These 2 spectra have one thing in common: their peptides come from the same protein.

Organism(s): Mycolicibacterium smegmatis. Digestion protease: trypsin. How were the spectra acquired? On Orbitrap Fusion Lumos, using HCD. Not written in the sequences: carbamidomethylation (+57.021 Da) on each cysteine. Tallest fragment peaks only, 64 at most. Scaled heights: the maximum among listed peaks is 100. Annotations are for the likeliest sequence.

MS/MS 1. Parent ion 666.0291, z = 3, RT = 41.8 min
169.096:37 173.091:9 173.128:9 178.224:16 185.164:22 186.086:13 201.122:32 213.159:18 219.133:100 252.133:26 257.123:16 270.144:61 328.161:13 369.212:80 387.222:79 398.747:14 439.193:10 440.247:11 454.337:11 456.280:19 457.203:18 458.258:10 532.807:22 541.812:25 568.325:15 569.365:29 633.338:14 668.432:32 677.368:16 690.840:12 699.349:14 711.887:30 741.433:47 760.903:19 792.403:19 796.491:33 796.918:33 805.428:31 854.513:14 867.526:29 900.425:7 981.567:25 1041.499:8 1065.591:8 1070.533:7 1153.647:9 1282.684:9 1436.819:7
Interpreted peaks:
219.133 → y2
387.222 → y4
458.258 → y5
213.159 → b2
454.337 → b4
569.365 → b5
668.432 → b6
796.491 → b7
398.747 → b7²⁺
867.526 → b8
981.567 → b9
541.812 → b10²⁺
1153.647 → b11
1282.684 → b12
677.368 → b13²⁺
805.428 → b16²⁺
201.122 → y2-H2O
369.212 → y4-H2O
440.247 → y5-H2O
1065.591 → b10-NH3
532.807 → b10-H2O²⁺
568.325 → b11-H2O²⁺
633.338 → b12-NH3²⁺
760.903 → b15-H2O²⁺
796.918 → b16-NH3²⁺
185.164 → a2
169.096 → AP internal
173.091 → TA internal
186.086 → AN internal
252.133 → PAT-H2O internal
257.123 → AAN internal
270.144 → PAT internal
328.161 → AANA internal
456.280 → KLDV internal
Ranking:
1. VLKLDVQANTAEAANAPATV, 99%

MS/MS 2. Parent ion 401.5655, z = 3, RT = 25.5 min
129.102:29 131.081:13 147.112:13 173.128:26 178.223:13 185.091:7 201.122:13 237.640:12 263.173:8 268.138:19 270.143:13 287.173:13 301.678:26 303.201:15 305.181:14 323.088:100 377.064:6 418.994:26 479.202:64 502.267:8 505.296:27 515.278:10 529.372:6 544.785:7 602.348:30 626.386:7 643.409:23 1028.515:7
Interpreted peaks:
147.112 → y1
305.181 → y3
505.296 → y5
602.348 → y6
301.678 → y6²⁺
502.267 → b4
129.102 → y1-H2O
287.173 → y3-H2O
201.122 → y4-NH3²⁺
Ranking:
1. LKEMVPSLGTK, 99%

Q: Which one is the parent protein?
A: Probable malate:quinone oxidoreductase (mqo, A0QVL2).

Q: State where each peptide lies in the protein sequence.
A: LKEMVPSLGTK (463-473), VLKLDVQANTAEAANAPATV (491-510).

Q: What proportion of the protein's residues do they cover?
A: 31 of the 510 residues, or 6%.